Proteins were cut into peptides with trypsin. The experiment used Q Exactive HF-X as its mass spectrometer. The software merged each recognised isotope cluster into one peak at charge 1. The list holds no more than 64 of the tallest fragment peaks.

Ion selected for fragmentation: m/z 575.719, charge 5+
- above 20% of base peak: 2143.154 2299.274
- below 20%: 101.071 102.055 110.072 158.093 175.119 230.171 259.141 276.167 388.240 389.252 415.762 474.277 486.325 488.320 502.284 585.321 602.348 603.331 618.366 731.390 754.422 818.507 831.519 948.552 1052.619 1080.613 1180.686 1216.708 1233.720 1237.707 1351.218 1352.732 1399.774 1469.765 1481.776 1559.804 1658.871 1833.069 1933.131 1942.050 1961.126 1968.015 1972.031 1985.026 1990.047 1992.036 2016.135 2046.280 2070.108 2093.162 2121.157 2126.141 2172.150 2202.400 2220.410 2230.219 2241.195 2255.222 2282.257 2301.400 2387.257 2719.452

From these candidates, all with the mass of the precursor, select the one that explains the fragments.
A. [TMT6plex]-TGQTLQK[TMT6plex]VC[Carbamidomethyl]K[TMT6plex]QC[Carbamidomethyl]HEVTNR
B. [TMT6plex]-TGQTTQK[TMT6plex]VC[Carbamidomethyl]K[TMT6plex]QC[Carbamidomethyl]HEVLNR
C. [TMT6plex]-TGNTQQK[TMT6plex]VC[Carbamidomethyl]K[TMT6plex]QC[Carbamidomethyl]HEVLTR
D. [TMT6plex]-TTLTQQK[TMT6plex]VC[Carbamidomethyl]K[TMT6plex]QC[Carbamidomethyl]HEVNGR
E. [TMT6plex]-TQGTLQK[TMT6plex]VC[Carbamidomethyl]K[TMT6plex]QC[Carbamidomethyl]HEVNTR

C: [TMT6plex]-TGNTQQK[TMT6plex]VC[Carbamidomethyl]K[TMT6plex]QC[Carbamidomethyl]HEVLTR.

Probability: 99%
Peak assignments: immonium Q at 101.071 | immonium E at 102.055 | immonium H at 110.072 | y1-17 at 158.093 | y1 at 175.119 | intact tag at 230.171 | y2-17 at 259.141 | y2 at 276.167 | b2 at 388.240 | y3 at 389.252 | y4 at 488.320 | b3 at 502.284 | b4-18 at 585.321 | b4 at 603.331 | b5 at 731.390 | y6 at 754.422 | b7 at 1216.708 | y9 at 1399.774 | y10 at 1559.804 | y11 at 1658.871 | b10 at 1833.069 | a11 at 1933.131 | b11 at 1961.126 | y12 at 2016.135 | a12 at 2093.162 | b12 at 2121.157 | b13-17 at 2241.195 | y14-17 at 2255.222 | b14 at 2387.257